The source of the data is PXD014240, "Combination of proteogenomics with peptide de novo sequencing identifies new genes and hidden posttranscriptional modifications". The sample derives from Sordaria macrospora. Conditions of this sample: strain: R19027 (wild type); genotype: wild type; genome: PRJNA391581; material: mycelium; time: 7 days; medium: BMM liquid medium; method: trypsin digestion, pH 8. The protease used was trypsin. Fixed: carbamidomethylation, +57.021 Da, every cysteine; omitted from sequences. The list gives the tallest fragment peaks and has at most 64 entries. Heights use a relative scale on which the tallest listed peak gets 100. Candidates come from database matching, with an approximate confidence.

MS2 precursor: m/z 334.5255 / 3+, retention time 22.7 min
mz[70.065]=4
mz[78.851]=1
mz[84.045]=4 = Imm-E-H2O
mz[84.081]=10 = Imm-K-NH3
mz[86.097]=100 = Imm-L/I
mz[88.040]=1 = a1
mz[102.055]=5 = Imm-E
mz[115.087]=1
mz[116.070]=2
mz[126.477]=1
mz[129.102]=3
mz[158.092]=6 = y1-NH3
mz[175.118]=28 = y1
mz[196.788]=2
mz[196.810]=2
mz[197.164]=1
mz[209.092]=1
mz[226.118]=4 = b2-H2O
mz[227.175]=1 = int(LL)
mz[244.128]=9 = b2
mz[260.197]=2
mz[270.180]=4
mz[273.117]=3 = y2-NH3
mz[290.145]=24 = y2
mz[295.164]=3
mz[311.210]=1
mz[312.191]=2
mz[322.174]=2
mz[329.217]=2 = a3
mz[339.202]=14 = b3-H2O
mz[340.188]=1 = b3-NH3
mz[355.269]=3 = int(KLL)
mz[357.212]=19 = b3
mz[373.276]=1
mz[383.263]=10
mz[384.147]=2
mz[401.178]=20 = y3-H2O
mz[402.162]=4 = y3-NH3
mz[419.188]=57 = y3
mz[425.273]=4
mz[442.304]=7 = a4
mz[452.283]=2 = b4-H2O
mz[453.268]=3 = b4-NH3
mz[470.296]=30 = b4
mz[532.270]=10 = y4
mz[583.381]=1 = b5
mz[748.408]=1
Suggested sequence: DKLLIEDR
Estimated confidence: confident
Competing matches: none
Molecular formula: C43H76N12O15
Theoretical neutral mass: 1000.5553 Da
Mass error: -0.6 ppm
Share of listed intensity explained: 88%
From protein: Multicopper oxidase (SMACR_03042, A0A8S8ZTW7)
Location: 713-720
Neutral mass: 1000.555 Da